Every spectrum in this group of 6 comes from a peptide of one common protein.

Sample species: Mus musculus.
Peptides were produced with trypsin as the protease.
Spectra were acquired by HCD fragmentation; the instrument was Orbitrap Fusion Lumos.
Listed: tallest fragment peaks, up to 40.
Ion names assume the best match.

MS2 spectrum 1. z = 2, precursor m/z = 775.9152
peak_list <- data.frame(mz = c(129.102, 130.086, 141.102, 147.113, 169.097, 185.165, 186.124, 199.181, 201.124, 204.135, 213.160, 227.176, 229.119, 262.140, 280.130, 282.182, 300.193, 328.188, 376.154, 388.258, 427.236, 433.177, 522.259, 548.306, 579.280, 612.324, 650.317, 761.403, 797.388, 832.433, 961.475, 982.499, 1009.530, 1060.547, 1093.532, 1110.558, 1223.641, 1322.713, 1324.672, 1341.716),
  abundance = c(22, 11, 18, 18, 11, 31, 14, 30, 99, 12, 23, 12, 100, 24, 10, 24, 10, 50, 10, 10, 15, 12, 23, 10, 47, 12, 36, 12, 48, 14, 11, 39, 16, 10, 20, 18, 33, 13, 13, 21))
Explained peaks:
y1 147.113
y2 262.140
y4 522.259
y5 579.280
y6 650.317
y7 797.388
y8 982.499
y9 1110.558
y10 1223.641
y10++ 612.324
y11 1322.713
b2 229.119
b3 328.188
y1-H2O 129.102
y1-NH3 130.086
y9-NH3 1093.532
a2 201.124
a3 300.193
internal IV-CO 185.165
internal IV 213.160
internal PYD 376.154
Likeliest peptide: DIVLQK[Carbamidomethyl]FAGPYDK (fairly confident, 90%)

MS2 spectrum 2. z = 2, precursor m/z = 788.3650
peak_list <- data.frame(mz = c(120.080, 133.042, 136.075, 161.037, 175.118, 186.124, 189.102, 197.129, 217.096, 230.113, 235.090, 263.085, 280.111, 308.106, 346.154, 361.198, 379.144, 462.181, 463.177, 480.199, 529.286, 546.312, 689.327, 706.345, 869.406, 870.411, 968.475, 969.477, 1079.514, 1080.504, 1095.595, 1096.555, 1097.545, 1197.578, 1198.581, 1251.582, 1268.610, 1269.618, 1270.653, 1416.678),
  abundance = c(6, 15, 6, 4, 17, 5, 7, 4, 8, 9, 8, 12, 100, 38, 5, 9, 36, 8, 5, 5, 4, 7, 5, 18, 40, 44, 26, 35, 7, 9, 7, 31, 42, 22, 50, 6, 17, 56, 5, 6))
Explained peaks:
y1 175.118
y2 361.198
y3 546.312
y4 706.345
y5 869.406
y6 968.475
y8 1197.578
y9 1268.610
b2 308.106
b3 379.144
y3-NH3 529.286
y4-NH3 689.327
y7-NH3 1079.514
y9-NH3 1251.582
b4-H2O 462.181
a1 133.042
a2 280.111
internal TQ 230.113
internal C[Carbamidomethyl]K[Carbamidomethyl] 346.154
imm. F 120.080
imm. Y 136.075
y5 isotope 870.411
Likeliest peptide: C[Carbamidomethyl]FATQVYC[Carbamidomethyl]K[Carbamidomethyl]WR (fairly confident, 90%)

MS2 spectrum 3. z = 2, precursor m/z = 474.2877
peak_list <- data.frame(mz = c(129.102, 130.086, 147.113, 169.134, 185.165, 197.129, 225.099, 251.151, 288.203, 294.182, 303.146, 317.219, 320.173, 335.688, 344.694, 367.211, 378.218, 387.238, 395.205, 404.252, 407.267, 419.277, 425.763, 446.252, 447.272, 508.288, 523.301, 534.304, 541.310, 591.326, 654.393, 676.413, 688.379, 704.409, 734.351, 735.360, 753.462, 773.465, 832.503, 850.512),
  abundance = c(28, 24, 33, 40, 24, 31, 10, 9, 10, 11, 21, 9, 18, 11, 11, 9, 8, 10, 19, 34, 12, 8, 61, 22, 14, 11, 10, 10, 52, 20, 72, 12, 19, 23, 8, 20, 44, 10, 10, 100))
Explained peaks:
y1 147.113
y3 317.219
y4 404.252
y5 541.310
y6 654.393
y7 753.462
y8 850.512
y8++ 425.763
b3 294.182
b4 407.267
b7 688.379
b7++ 344.694
y1-H2O 129.102
y1-NH3 130.086
y5-H2O 523.301
y8-H2O 832.503
b7-H2O++ 335.688
internal PV-CO 169.134
internal PV 197.129
internal HS 225.099
internal IH 251.151
internal IHSG 395.205
internal PVIH 447.272
internal PVIHS 534.304
internal PVIHSG 591.326
Likeliest peptide: PPVIHSGIK (confident, 99%)

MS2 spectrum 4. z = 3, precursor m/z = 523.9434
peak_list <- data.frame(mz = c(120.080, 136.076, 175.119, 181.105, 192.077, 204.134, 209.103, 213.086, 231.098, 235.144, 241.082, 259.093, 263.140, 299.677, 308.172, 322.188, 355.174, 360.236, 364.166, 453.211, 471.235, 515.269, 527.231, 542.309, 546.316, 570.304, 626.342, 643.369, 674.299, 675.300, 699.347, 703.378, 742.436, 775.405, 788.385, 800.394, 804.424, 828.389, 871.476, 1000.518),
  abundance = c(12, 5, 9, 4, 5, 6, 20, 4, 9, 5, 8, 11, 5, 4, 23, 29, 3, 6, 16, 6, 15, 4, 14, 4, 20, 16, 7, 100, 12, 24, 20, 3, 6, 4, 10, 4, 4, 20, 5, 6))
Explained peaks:
y1 175.119
y2 360.236
y3 546.316
y4 643.369
y4++ 322.188
y5 742.436
y6 871.476
y7 1000.518
b2 209.103
b3 308.172
b4 471.235
b5 570.304
b6 699.347
b7 828.389
y4-NH3 626.342
a5 542.309
a7 800.394
internal EE-CO 231.098
internal VY-CO 235.144
internal EE-H2O 241.082
internal EE 259.093
internal VY 263.140
imm. Y 136.076
Likeliest peptide: AHVYVEEVPWK[Carbamidomethyl]R (fairly confident, 90%)

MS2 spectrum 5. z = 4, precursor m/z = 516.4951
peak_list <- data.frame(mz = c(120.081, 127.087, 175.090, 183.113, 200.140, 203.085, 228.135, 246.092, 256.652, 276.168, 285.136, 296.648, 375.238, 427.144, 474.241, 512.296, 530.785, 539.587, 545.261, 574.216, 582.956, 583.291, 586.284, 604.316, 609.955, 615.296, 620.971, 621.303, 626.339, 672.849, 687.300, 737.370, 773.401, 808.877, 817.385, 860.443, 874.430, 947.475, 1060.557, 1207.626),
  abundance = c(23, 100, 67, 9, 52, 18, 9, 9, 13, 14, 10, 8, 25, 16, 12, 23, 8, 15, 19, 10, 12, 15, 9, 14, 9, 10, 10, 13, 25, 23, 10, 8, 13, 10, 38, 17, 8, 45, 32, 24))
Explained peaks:
y2 276.168
y3 375.238
y4 512.296
y4++ 256.652
y5 626.339
y6 773.401
y7 860.443
y8 947.475
y8++ 474.241
y9 1060.557
y9++ 530.785
y10 1207.626
y10++ 604.316
y11++ 672.849
y12++ 737.370
y13++ 817.385
y13+++ 545.261
y14+++ 582.956
y15+++ 620.971
b2 203.085
y13-NH3++ 808.877
a2 175.090
internal NI-CO 200.140
internal NI 228.135
internal MN 246.092
internal HF 285.136
internal C[Carbamidomethyl]EH 427.144
imm. F 120.081
y14+++ isotope 583.291
y15+++ isotope 621.303
Likeliest peptide: AMNIC[Carbamidomethyl]EHFLSSFNHVTR (confident, 99%)

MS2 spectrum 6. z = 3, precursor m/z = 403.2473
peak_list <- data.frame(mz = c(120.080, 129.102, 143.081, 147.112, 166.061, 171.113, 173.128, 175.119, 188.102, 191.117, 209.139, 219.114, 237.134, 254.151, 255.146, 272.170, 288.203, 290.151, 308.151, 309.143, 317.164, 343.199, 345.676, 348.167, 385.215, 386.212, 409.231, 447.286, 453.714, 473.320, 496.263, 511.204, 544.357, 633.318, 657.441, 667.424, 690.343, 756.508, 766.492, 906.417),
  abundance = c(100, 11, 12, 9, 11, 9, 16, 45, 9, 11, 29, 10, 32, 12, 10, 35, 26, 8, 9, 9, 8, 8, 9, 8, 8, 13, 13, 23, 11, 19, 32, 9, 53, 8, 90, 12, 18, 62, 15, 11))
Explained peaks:
y1 175.119
y2 288.203
y3 473.320
y4 544.357
y5 657.441
y6 756.508
y7++ 447.286
a2 188.102
Likeliest peptide: NTVHVLAK[Carbamidomethyl]LR (fairly confident, 90%)

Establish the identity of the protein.
Uricase (Uox, P25688).

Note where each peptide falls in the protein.
NTVHVLAKLR (73-82), AMNICEHFLSSFNHVTR (91-107), AHVYVEEVPWKR (108-119), PPVIHSGIK (150-158), CFATQVYCKWR (188-198), DIVLQKFAGPYDK (215-227).

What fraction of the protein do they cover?
A total of 72 of 303 residues (24%).